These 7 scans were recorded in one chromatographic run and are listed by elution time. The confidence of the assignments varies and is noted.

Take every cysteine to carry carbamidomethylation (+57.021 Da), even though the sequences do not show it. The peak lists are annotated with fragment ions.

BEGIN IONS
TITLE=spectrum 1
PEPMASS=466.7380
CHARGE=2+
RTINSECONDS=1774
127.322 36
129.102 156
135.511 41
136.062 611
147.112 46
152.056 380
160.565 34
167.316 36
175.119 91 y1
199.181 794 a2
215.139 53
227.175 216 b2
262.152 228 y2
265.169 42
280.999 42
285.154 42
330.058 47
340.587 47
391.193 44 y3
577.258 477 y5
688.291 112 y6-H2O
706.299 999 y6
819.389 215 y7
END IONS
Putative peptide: LLEGEESR
Confidence: good, 95%

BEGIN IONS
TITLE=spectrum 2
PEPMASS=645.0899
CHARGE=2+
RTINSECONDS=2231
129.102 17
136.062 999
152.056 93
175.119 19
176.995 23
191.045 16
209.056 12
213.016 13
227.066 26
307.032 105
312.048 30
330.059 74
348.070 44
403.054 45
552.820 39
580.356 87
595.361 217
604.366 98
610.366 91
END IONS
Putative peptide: unknown

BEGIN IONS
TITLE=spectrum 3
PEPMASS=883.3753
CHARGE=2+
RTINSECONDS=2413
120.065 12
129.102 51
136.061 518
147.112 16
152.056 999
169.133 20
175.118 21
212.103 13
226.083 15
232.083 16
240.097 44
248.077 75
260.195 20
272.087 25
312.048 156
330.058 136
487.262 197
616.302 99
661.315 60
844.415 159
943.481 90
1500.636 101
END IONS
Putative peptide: no peptide assigned

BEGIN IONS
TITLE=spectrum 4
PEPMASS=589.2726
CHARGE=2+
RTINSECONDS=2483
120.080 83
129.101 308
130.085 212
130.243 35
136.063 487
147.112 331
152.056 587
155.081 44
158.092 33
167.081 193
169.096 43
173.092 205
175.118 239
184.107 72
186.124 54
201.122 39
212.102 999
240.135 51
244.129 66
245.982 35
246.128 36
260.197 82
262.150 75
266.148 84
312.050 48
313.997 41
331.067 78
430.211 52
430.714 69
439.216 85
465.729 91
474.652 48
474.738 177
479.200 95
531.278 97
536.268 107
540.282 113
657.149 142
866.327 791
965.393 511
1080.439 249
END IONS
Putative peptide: not identified

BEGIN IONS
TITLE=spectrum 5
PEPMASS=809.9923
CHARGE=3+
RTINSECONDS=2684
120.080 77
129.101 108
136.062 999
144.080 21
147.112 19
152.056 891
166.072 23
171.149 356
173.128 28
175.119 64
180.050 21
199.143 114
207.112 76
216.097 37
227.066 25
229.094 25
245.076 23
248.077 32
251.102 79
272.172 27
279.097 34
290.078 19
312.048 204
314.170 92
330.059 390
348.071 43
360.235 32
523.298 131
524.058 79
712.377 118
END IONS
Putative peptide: no reliable match

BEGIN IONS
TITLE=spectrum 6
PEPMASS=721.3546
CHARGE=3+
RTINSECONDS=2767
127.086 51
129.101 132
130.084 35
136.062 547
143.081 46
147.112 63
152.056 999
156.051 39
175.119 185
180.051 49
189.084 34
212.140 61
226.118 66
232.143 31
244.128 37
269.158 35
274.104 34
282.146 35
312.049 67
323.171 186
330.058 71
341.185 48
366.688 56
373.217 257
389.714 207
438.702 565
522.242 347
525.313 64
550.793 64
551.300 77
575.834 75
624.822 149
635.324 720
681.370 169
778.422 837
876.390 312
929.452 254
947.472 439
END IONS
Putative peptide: unassigned

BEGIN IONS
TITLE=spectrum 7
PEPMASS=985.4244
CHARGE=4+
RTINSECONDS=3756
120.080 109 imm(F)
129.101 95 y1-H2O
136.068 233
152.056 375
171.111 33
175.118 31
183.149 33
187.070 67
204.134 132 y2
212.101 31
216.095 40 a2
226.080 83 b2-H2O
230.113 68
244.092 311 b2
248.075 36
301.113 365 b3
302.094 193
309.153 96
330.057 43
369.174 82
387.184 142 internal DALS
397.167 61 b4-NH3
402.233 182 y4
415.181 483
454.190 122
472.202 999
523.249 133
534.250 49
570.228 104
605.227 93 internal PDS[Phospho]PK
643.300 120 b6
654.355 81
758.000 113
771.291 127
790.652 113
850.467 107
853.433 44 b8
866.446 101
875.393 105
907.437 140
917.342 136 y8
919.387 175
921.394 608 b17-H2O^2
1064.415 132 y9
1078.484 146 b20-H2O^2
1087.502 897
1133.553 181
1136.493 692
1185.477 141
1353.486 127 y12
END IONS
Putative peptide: NEGITQPLPDS[Phospho]PKPM[Oxidation]GTDQAIDALSSDFTCSS[Phospho]PTGK
Confidence: tentative, 55%
Other contenders: NEGITQPLPDS[Phospho]PKPM[Oxidation]GTDQAIDALSSDFTCS[Phospho]SPTGK, speculative, 15%; NEGITQPLPDSPKPM[Oxidation]GT[Phospho]DQAIDALSSDFTCSS[Phospho]PTGK, speculative, 5%; something else, speculative, 25%
The site of the modification is ambiguous.

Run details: Organism of origin: Mus musculus. The study asks how doxorubicin-induced reprogramming of tumour endothelial cells alters angiocrine signalling and promotes chemoresistance in the MMTV-PyMT mouse breast cancer model. For phosphoproteomics, MMTV-PyMT tumour-derived cancer cells were primed with conditioned media from tumour endothelial cells treated with vehicle or doxorubicin, then treated with vehicle (PBS) or doxorubicin for 45 minutes or 2 days. Experimental condition: strain: MMTV-PyMT tumour-derived cancer cells; material: cultured tumour epithelial cells; time: 2 days; extract: phosphopeptides (TiO2 enrichment). Peptides were generated by digestion with trypsin. These spectra were measured on Q Exactive.